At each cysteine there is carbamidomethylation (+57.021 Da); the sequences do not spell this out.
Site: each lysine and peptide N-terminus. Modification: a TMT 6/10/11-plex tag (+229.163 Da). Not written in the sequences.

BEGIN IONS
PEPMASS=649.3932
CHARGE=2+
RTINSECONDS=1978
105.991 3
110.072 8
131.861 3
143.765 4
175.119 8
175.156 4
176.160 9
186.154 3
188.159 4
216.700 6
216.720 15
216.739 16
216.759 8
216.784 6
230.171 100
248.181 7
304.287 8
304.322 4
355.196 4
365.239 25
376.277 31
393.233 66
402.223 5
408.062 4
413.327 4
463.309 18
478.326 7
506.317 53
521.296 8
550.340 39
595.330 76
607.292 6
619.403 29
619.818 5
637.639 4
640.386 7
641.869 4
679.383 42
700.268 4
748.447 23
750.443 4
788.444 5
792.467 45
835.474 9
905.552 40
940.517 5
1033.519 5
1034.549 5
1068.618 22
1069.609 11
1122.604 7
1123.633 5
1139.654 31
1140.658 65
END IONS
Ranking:
#1 YLIESSK: 0.99
Modified residues: only the fixed ones
Chemical formula: C54[13C]8H102N10[15N]2O17
Calculated mass: 1296.7695 Da
Matched intensity: 57%
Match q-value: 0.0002
Protein match: UDP-glucose glycoprotein glucosyltransferase 2 (ENSRNOG00000063112, A0A8I6AAP2)
Observed mass: 1296.772 Da
Residues whose order the peaks leave open: none
What each peak is:
y1 +K: 376.277
y2 +S: 463.309
y3 +S: 550.340
y4 +E: 679.383
y5 +I: 792.467
y6 +L: 905.552
b1 +Y: 393.233
b2 +L: 506.317
b3 +I: 619.403
b4 +E: 748.447
b5 +S: 835.474
a1: 365.239
a2: 478.326
p-H2O 2+: 640.386
cleaved tag: 230.171

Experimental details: Biological source: Rattus norvegicus. Conditions of this sample: material: adenohypophysis; multiplexed conditions: negative control and GnRH (gonadorelin) treated. The digesting enzyme was trypsin. MS instrument: Q Exactive HF | fragmentation: HCD.